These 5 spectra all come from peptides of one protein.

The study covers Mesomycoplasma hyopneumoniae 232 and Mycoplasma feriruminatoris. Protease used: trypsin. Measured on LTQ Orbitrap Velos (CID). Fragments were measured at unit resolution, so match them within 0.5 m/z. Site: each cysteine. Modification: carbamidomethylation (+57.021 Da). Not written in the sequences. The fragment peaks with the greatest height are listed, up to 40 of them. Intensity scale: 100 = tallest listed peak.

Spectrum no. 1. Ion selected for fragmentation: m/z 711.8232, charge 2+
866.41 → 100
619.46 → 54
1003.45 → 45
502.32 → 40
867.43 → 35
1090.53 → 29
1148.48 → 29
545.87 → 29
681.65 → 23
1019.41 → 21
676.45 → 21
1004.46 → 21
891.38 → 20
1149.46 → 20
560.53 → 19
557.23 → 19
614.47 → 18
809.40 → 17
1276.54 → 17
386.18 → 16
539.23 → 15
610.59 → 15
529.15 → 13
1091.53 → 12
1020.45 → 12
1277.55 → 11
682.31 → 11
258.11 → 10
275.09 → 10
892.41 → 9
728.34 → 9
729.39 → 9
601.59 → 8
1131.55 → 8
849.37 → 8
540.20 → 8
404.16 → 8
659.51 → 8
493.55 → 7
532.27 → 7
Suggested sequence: ANFSHGNYQEQK [almost certain, 99%]
Peak labels:
y2: 275.09
y3: 404.16
y4: 532.27
y6: 809.40
y7: 866.41
y8: 1003.45
y8²⁺: 502.32
y9: 1090.53
y9²⁺: 545.87
y10²⁺: 619.46
y11²⁺: 676.45
b5: 557.23
b7: 728.34
b8: 891.38
b9: 1019.41
b10: 1148.48
b11: 1276.54
y2-NH3: 258.11
y3-H2O: 386.18
y7-NH3: 849.37
b5-H2O: 539.23
b10-NH3: 1131.55
y7 iso1: 867.43
b8 iso1: 892.41
y8 iso1: 1004.46
b9 iso1: 1020.45
y9 iso1: 1091.53
b10 iso1: 1149.46
b11 iso1: 1277.55

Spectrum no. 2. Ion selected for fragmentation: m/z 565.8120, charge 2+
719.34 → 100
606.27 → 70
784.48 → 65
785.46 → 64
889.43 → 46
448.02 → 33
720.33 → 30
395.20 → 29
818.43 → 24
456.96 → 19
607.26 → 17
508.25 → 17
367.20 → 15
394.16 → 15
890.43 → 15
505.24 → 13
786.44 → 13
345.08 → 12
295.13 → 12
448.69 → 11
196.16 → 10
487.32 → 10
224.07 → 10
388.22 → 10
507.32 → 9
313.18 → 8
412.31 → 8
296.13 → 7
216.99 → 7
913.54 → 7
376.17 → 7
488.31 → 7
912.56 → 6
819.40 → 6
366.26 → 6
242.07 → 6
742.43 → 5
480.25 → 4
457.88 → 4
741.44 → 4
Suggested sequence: QLAVITENSR [almost certain, 99%]
Peak labels:
y3: 376.17
y4: 505.24
y5: 606.27
y6: 719.34
y7: 818.43
y8: 889.43
b2: 242.07
b3: 313.18
b4: 412.31
b2-H2O: 224.07
b3-H2O: 295.13
b4-H2O: 394.16
b4-NH3: 395.20
b5-H2O: 507.32
b5-NH3: 508.25
y5 iso1: 607.26
y6 iso1: 720.33
y7 iso1: 819.40
y8 iso1: 890.43

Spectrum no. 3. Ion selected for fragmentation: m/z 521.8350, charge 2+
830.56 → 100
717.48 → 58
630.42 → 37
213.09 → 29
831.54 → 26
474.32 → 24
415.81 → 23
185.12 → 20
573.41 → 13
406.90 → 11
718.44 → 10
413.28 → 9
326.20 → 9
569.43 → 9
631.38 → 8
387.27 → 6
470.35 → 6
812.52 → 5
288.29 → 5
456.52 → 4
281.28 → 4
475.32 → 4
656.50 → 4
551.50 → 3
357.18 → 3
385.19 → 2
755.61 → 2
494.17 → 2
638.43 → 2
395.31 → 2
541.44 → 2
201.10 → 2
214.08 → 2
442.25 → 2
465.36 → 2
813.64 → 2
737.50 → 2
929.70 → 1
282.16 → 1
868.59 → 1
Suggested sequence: LVLSGVSVIR [almost certain, 99%]
Peak labels:
y2: 288.29
y3: 387.27
y4: 474.32
y5: 573.41
y6: 630.42
y7: 717.48
y8: 830.56
y8²⁺: 415.81
b2: 213.09
b3: 326.20
b4: 413.28
b5: 470.35
b6: 569.43
b7: 656.50
b8: 755.61
b9: 868.59
y8-H2O: 812.52
y8-H2O²⁺: 406.90
b4-H2O: 395.31
b6-H2O: 551.50
b7-H2O: 638.43
b8-H2O: 737.50
a2: 185.12
a4: 385.19
y4 iso1: 475.32
y6 iso1: 631.38
y7 iso1: 718.44
y8-H2O iso1: 813.64
y8 iso1: 831.54

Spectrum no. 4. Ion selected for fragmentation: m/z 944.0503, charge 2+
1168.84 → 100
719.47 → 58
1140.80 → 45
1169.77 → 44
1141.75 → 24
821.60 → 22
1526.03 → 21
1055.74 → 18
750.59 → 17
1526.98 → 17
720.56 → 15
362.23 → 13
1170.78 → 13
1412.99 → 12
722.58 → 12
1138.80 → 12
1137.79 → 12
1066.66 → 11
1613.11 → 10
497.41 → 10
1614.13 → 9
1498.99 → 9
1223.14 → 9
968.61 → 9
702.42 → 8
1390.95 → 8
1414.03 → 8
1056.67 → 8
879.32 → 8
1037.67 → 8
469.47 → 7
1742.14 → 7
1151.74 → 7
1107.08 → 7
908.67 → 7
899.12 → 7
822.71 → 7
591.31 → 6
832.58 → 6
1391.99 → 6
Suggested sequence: RLNLPGVAFSLPFLSQK [almost certain, 99%]
Peak labels:
y3: 362.23
y6: 719.47
y7: 832.58
y9: 1066.66
y10: 1137.79
y13: 1390.95
b4: 497.41
b7: 750.59
b8: 821.60
b9: 968.61
b10: 1055.74
b11: 1168.84
b13: 1412.99
b14: 1526.03
b15: 1613.11
y6-NH3: 702.42
b10-H2O: 1037.67
b11-NH3: 1151.74
a4: 469.47
a7: 722.58
a11: 1140.80
y6 iso1: 720.56
b8 iso1: 822.71
b10 iso1: 1056.67
b11 iso1: 1169.77
y13 iso1: 1391.99
b13 iso1: 1414.03
b14 iso1: 1526.98
b15 iso1: 1614.13

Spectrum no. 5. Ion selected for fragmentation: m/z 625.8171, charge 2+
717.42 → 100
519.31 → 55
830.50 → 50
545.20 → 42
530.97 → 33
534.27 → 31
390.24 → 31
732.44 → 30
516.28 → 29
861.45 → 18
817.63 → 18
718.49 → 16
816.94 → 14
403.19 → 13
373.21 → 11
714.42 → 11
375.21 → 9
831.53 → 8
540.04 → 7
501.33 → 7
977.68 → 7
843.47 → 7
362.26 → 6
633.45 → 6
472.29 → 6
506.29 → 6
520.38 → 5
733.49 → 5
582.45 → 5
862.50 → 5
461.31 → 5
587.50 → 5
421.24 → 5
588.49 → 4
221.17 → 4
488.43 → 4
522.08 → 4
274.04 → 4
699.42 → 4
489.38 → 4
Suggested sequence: GDTFLVVENEK [almost certain, 99%]
Peak labels:
y3: 390.24
y4: 519.31
y6: 717.42
y7: 830.50
y8: 977.68
y9²⁺: 540.04
b3: 274.04
b4: 421.24
b5: 534.27
b6: 633.45
b7: 732.44
b8: 861.45
y3-NH3: 373.21
y4-H2O: 501.33
y6-H2O: 699.42
y9-H2O²⁺: 530.97
b4-H2O: 403.19
b5-H2O: 516.28
b7-H2O: 714.42
b8-H2O: 843.47
a5: 506.29
y4 iso1: 520.38
y6 iso1: 718.49
b7 iso1: 733.49
y7 iso1: 831.53
b8 iso1: 862.50

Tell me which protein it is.
Pyruvate kinase (pyk, Q601E7, Mesomycoplasma hyopneumoniae).

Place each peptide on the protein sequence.
LVLSGVSVIR (31-40), ANFSHGNYQEQK (41-52), RLNLPGVAFSLPFLSQK (167-183), QLAVITENSR (358-367), GDTFLVVENEK (462-472).

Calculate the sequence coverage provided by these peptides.
Residue count: 60 covered of 478 total (13%).